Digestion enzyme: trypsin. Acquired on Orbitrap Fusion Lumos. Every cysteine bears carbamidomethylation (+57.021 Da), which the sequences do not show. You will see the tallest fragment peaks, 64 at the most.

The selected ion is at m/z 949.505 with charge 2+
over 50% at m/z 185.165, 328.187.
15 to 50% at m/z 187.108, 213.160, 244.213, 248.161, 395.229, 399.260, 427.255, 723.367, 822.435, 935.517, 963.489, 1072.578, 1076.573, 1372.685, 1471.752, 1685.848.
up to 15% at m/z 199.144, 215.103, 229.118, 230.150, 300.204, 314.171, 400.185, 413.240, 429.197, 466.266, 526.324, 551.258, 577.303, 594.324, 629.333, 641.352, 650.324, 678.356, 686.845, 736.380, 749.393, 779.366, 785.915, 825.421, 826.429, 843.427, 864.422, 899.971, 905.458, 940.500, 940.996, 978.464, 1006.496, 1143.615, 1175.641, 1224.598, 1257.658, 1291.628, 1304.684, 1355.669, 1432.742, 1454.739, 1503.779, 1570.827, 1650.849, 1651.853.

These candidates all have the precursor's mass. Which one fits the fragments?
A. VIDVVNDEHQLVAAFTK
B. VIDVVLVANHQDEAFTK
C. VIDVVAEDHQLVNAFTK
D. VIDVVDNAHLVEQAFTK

VIDVVDNAHLVEQAFTK, listed as D.

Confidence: 0.99
Ions assigned: 248.161 -> y2, 395.229 -> y3, 466.266 -> y4, 594.324 -> y5, 723.367 -> y6, 822.435 -> y7, 935.517 -> y8, 1072.578 -> y9, 1143.615 -> y10, 1257.658 -> y11, 629.333 -> y11++, 1372.685 -> y12, 686.845 -> y12++, 1471.752 -> y13, 736.380 -> y13++, 1570.827 -> y14, 785.915 -> y14++, 1685.848 -> y15, 843.427 -> y15++, 899.971 -> y16++, 213.160 -> b2, 328.187 -> b3, 427.255 -> b4, 526.324 -> b5, 641.352 -> b6, 826.429 -> b8, 963.489 -> b9, 1076.573 -> b10, 1175.641 -> b11, 1304.684 -> b12, 1432.742 -> b13, 1503.779 -> b14, 1650.849 -> b15, 230.150 -> y2-H2O, 577.303 -> y5-NH3, 1355.669 -> y12-NH3, 1454.739 -> y13-NH3, 185.165 -> a2, 399.260 -> a4, 940.500 -> p-H2O++, 940.996 -> p-NH3++, 187.108 -> internal-DV-CO, 199.144 -> internal-VV, 215.103 -> internal-DV, 229.118 -> internal-ID, 314.171 -> internal-DVV, 400.185 -> internal-VDNA, 429.197 -> internal-DVVD, 1651.853 -> b15 M+1